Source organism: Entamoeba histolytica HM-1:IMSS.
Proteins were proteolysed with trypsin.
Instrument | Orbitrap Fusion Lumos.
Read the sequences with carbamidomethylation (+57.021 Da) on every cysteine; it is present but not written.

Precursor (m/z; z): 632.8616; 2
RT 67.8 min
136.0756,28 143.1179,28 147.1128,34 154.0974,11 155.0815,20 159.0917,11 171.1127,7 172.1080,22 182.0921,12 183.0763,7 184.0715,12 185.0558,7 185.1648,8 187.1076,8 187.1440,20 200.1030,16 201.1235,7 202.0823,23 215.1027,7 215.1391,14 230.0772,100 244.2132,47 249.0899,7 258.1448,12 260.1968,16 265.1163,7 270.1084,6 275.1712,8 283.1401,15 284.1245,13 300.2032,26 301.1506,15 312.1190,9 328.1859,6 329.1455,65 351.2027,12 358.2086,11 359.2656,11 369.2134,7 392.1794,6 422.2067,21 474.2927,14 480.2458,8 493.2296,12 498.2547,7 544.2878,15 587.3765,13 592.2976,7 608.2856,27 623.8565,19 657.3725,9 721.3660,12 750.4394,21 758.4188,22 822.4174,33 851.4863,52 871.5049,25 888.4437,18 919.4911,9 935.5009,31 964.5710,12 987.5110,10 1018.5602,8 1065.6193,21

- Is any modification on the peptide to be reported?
  Modifications to report: none.

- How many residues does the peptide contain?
  Number of residues: 11.

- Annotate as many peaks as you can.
  136.0756 is Y immonium, 147.1128 is y1, 172.1080 is a2, 182.0921 is b2-H2O, 183.0763 is b2-NH3, 200.1030 is b2, 260.1968 is y2, 283.1401 is b3-H2O, 284.1245 is b3-NH3, 301.1506 is b3, 328.1859 is int IDV, 359.2656 is y3, 392.1794 is int YID, 474.2927 is y4, 493.2296 is int TYID, 498.2547 is b5-NH3, 587.3765 is y5, 623.8565 is p-H2O++, 750.4394 is y6, 851.4863 is y7, 888.4437 is b8-H2O, 964.5710 is y8, 987.5110 is b9-H2O, 1065.6193 is y9

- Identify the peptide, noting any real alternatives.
  QATITYIDVLK [99%]
Probably co-isolated: NDVLTLWM(ox)QK (2+, m/z 632.32): 230.0772 is b2, 275.1712 is y2, 329.1455 is b3, 422.2067 is y3, 608.2856 is y4, 721.3660 is y5, 822.4174 is y6, 935.5009 is y7